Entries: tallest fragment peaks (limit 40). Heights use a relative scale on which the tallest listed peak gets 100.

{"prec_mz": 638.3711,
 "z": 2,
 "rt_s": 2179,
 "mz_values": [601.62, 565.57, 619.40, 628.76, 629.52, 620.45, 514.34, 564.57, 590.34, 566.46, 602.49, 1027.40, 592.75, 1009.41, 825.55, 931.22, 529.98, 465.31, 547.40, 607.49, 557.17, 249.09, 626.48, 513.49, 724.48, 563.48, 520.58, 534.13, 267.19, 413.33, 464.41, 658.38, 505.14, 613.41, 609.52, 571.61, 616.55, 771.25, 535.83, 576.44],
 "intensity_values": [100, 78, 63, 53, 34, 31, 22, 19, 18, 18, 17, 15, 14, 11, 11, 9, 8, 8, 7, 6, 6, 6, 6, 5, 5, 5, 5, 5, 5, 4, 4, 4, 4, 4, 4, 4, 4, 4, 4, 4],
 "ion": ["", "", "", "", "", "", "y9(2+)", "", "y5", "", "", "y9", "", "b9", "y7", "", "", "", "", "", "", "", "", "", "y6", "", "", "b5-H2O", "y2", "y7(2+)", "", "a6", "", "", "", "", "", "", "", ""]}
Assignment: FTSDTK(+6.02)PIINK(+6.02) (confident, 99%)
PTMs: a heavy SILAC label on K6 and a heavy SILAC label on K11
Theoretical neutral mass: 1274.7273 Da
Mass error: +0.3 ppm
Explained intensity: 16%
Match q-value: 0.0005
From protein: Nuclear pore complex protein Nup93 (Nup93, Q8BJ71)
Residues: 601-611
Measured neutral mass: 1274.728 Da
Residues the ladder does not order: F1-T2, S3-D4, P7-I9, N10-K11

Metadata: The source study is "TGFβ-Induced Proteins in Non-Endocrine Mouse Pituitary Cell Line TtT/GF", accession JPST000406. The sample comes from Mus musculus. Recorded for this sample: strain: TtT/GF; material: cultured cells; silac mix: vehicle (light) and TGFβ (heavy); fraction: fraction 21. Enzyme used for proteolysis: trypsin. The spectra were recorded on LTQ Orbitrap. MS2 resolution: low (0.5 m/z tolerance).